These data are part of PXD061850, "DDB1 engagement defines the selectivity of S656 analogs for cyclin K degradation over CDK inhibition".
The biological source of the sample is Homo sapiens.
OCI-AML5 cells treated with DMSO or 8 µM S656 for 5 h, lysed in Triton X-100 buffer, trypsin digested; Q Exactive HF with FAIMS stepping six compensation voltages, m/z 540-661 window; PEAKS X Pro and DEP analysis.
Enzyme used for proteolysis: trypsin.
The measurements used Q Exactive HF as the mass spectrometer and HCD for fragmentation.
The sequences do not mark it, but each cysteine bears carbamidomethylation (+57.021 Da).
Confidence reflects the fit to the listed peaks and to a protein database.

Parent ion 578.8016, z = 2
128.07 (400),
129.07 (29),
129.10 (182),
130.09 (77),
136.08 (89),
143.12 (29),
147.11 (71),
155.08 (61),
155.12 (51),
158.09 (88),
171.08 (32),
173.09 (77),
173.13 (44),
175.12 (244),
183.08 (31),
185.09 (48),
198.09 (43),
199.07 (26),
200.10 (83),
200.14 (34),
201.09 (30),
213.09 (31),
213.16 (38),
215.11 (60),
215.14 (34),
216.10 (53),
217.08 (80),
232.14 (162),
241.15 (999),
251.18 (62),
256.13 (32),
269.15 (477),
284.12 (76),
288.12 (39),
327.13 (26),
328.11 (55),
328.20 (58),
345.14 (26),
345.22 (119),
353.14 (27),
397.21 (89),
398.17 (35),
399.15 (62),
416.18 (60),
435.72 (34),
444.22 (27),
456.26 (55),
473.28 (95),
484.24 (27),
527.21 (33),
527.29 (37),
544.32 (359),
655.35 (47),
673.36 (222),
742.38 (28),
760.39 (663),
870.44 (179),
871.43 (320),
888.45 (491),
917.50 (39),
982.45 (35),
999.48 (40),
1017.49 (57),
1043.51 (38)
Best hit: [Delta:H(2)C(2)]-LEQSEAQLGR [fairly confident]
Theoretical neutral mass: 1155.5884 Da | Backbone bonds with an ion: 9 of 9
Fragment ions: a2 241.15, y7 760.39, y8 888.45, b2 269.15, y5 544.32, y8-NH3 871.43, y1 175.12, y6 673.36, y8-H2O 870.44, y2 232.14, y3 345.22, y4 473.28, b3 397.21, y1-NH3 158.09, int. AQ 200.10, int. SE 217.08, int. EA-CO 173.09, int. QSEA 416.18, y2-NH3 215.11, y3-NH3 328.20, y9 1017.49, y4-NH3 456.26, int. QS 216.10, y6-H2O 655.35, int. QS-H2O 198.09, y9-H2O 999.48, int. SEA 288.12, y5-NH3 527.29, y8-H2O(2+) 435.72, int. EA-H2O 183.08, int. EA 201.09, y7-H2O 742.38, b4 484.24, int. EQS-H2O 327.13, int. SE-H2O 199.07, int. EQS 345.14